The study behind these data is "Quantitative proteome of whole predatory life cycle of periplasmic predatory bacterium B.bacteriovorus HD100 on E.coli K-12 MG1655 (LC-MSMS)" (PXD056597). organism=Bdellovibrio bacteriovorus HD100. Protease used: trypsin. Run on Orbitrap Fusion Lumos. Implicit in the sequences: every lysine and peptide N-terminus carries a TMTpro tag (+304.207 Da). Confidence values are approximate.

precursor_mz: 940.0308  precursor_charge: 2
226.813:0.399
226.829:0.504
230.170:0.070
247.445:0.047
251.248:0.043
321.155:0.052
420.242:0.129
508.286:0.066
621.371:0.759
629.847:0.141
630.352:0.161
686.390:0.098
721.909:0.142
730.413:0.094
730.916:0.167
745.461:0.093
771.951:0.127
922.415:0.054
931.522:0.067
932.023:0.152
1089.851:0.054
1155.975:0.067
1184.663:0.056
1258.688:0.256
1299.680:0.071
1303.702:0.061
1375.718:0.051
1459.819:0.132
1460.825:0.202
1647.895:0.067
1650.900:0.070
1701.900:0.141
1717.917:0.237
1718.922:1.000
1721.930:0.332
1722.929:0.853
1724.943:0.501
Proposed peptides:
1. DKYQDIAVYR: 90%
Mods: only the fixed ones | Theoretical neutral mass: 1878.0496 Da | Precursor error: -1.4 ppm | Bond coverage: 4 of 9 | From protein: Adenosylhomocysteinase (ahcY, Q6MNC0) | Protein's organism: Bdellovibrio bacteriovorus | Precursor neutral mass: 1878.047 Da | Order not fixed by the main ion series: K2-D5, V8-R10
Annotated peaks:
226.813:0.399 ?
226.829:0.504 ?
230.170:0.070 ?
247.445:0.047 ?
251.248:0.043 ?
321.155:0.052 y2-NH3
420.242:0.129 b1
508.286:0.066 y4
621.371:0.759 y5
629.847:0.141 b5²⁺
630.352:0.161 b5²⁺ M+1
686.390:0.098 b6²⁺
721.909:0.142 b7²⁺
730.413:0.094 y9²⁺
730.916:0.167 y9²⁺ M+1
745.461:0.093 ?
771.951:0.127 ?
922.415:0.054 ?
931.522:0.067 p-NH3²⁺
932.023:0.152 ?
1089.851:0.054 ?
1155.975:0.067 ?
1184.663:0.056 ?
1258.688:0.256 b5
1299.680:0.071 ?
1303.702:0.061 ?
1375.718:0.051 ?
1459.819:0.132 y9
1460.825:0.202 y9 M+1
1647.895:0.067 ?
1650.900:0.070 ?
1701.900:0.141 ?
1717.917:0.237 ?
1718.922:1.000 ?
1721.930:0.332 ?
1722.929:0.853 ?
1724.943:0.501 ?